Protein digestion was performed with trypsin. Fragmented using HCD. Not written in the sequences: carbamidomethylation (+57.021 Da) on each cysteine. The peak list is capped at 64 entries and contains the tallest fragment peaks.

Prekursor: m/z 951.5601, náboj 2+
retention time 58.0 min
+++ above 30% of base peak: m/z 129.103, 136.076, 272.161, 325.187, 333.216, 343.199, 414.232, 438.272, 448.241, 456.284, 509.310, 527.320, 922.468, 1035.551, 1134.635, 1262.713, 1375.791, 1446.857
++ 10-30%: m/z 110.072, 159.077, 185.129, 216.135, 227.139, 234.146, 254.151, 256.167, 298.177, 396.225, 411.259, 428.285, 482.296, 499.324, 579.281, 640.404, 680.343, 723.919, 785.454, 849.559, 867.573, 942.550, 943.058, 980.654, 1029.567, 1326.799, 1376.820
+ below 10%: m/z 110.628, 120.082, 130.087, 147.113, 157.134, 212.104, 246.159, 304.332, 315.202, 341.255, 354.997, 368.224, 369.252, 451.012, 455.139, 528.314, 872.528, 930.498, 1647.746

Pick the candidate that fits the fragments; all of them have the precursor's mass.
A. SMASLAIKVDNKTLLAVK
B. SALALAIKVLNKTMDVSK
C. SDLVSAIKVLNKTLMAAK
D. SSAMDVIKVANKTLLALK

Answer: B
How many b and y ions match? 1 for A, 21 for B, 1 for C and 1 for D.

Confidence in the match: 99%
Annotated peaks:
147.113  y1
234.146  y2
333.216  y3
448.241  y4
579.281  y5
922.468  y8
1035.551  y9
1134.635  y10
1262.713  y11
1375.791  y12
723.919  y13 2+
872.528  y16 2+
159.077  b2
272.161  b3
343.199  b4
456.284  b5
527.320  b6
640.404  b7
867.573  b9
980.654  b10
785.454  b15 2+
129.103  y1-H2O
130.087  y1-NH3
216.135  y2-H2O
315.202  y3-H2O
254.151  b3-H2O
325.187  b4-H2O
438.272  b5-H2O
509.310  b6-H2O
849.559  b9-H2O
428.285  a5
499.324  a6
942.550  precursor-H2O 2+
943.058  precursor-NH3 2+
157.134  int(AL-CO)
185.129  int(AL)
256.167  int(ALA)
341.255  int(IKV)
369.252  int(ALAL)